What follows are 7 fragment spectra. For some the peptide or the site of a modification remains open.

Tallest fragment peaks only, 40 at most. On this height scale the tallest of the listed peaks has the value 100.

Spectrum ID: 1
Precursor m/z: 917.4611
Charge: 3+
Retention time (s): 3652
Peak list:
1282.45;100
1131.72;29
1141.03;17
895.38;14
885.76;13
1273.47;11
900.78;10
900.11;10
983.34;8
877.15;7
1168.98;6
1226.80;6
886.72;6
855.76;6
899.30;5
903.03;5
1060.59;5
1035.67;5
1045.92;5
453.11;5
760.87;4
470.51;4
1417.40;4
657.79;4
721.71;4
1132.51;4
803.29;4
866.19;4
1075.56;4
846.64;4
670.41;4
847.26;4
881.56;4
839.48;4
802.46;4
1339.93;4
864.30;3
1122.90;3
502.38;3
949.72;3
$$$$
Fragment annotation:
y7 670.41
b21-H2O^2 1075.56
b22^2 1141.03
b25-H2O^2 1273.47
b25^2 1282.45
Top candidate: AGGLGDVIC[Carbamidomethyl]QQQNPTTIVIDSLPDAPA
Probability: 60%

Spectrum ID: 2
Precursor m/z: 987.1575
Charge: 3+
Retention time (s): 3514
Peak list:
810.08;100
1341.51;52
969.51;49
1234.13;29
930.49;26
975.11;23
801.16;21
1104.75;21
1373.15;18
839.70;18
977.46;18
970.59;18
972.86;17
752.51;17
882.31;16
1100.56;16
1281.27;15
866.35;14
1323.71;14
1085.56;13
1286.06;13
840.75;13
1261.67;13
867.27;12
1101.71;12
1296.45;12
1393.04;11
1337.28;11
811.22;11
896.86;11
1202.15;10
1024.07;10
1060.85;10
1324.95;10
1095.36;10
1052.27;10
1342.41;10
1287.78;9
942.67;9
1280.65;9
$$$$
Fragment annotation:
y6 752.51
y14^2 810.08
y15^2 866.35
y16^2 930.49
b20-H2O^2 1052.27
b11 1100.56
b11 isotope 1101.71
b21^2 1104.75
y21^2 1202.15
b13 1341.51
b13 isotope 1342.41
Top candidate: GAIESVNTN[Deamidated]NVQIPYLTM[Oxidation]TGSPYFGLR
Probability: 30%
Not ruled out: GAIESVN[Deamidated]TNNVQIPYLTM[Oxidation]TGSPYFGLR (30%); GAIESVNTNN[Deamidated]VQIPYLTM[Oxidation]TGSPYFGLR (25%)

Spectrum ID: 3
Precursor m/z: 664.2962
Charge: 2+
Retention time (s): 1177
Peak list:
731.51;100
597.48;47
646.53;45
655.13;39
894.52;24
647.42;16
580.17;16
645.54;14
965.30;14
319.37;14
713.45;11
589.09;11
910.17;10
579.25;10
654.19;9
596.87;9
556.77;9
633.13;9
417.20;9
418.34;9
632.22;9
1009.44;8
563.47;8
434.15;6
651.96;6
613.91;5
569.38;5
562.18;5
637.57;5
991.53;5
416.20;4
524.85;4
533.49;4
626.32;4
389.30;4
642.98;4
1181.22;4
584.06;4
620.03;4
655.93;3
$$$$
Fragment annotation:
y3 319.37
b4-H2O 416.20
b4-NH3 417.20
y4 418.34
b4 434.15
y5 533.49
y10^2 556.77
a5 569.38
b5-H2O 579.25
b5-NH3 580.17
b5 597.48
y11^2 613.91
parent-H2O^2 655.13
y7-H2O 713.45
y7 731.51
y8 894.52
b8 910.17
y9 965.30
b9-H2O 991.53
b9 1009.44
Top candidate: TNM[Oxidation]AYPTDVN[Deamidated]GK
Probability: 90%

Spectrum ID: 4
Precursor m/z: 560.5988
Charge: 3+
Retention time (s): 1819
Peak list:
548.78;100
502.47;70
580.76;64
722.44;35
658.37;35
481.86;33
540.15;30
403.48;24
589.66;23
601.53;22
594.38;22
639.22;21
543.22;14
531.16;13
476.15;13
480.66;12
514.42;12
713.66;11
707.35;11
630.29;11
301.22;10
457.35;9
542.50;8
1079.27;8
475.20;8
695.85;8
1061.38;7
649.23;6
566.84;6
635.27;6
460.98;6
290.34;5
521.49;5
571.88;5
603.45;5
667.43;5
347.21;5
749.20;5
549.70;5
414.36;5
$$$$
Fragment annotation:
y2 290.34
y5^2 301.22
b3 347.21
y3 403.48
b4-H2O or y9-H2O^2 457.35
b4 475.20
y4 502.47
y10-H2O^2 514.42
b11-H2O^2 580.76
y11-H2O^2 594.38
y5 601.53
y11^2 603.45
b5 635.27
y12^2 667.43
b13^2 695.85
y13-H2O^2 722.44
Top candidate: AFQQC[Carbamidomethyl]NN[Deamidated]GGTVVLDR
Probability: 90%

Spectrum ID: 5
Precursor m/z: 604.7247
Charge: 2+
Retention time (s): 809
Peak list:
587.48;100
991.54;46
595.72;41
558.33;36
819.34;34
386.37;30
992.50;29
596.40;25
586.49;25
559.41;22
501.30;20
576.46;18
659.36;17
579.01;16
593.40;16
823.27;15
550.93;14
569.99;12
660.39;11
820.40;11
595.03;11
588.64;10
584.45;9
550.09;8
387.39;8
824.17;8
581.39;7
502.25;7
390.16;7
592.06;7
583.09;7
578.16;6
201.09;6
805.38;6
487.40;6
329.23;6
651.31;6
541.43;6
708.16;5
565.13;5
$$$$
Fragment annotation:
b2-NH3 201.09
y3 329.23
y4 386.37
y4 isotope 387.39
b4 390.16
y10-H2O^2 487.40
y5 501.30
y5 isotope 502.25
b5 550.09
y6 558.33
y11^2 576.46
parent-H2O^2 595.72
b6 651.31
y7 659.36
b7 708.16
b8-H2O 805.38
y8 819.34
y8 isotope 820.40
b8 823.27
b8 isotope 824.17
y10 991.54
y10 isotope 992.50
Top candidate: GC[Carbamidomethyl]GDC[Carbamidomethyl]TGN[Deamidated]GGPR
Probability: 99%

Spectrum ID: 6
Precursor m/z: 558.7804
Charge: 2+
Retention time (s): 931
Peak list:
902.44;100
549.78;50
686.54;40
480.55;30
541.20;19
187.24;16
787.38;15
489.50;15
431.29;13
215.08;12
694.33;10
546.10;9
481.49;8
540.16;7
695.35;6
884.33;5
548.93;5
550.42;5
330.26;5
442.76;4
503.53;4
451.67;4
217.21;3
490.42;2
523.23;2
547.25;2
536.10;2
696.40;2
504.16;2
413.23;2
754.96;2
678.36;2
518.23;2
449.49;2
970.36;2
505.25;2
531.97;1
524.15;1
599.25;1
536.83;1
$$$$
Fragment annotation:
a2 187.24
b2 215.08
b3 330.26
b4-H2O 413.23
b4 431.29
y8-H2O^2 442.76
y8^2 451.67
y4 518.23
parent-H2O^2 549.78
b6 599.25
y6 686.54
y7 787.38
y8-H2O 884.33
y8 902.44
Top candidate: TIDTPANQEK
Probability: 99%

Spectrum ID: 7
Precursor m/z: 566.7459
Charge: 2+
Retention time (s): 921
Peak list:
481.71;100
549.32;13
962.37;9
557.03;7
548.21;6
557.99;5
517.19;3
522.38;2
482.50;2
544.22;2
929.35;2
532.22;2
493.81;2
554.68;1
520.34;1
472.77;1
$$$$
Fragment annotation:
y10^2 481.71
y11^2 517.19
b11^2 522.38
b9 929.35
y10 962.37
Top candidate: VAPSC[Carbamidomethyl]HGGYGGA
Probability: 90%

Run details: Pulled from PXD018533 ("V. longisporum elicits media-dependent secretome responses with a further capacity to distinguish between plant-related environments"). Taxonomy: Verticillium longisporum. The study compares the secreted proteins (exoproteome) of the vascular plant pathogen Verticillium longisporum grown in different media, including non-plant media, pectin-rich simulated xylem medium and xylem sap extracted from Brassica napus. Pre-grown mycelium was shifted into each medium for four days, and supernatant proteins were analysed by gel-based label-free LC-MS/MS. Sample details: strain: Vl43; material: culture supernatant (exoproteome); medium: simulated xylem medium; time: 4 days in test medium after 4 days pre-culture. Protease for the digest: trypsin. Spectra were acquired by CID fragmentation; the instrument was LTQ Orbitrap Velos. Fragment masses are of low resolution, good to about 0.5 m/z.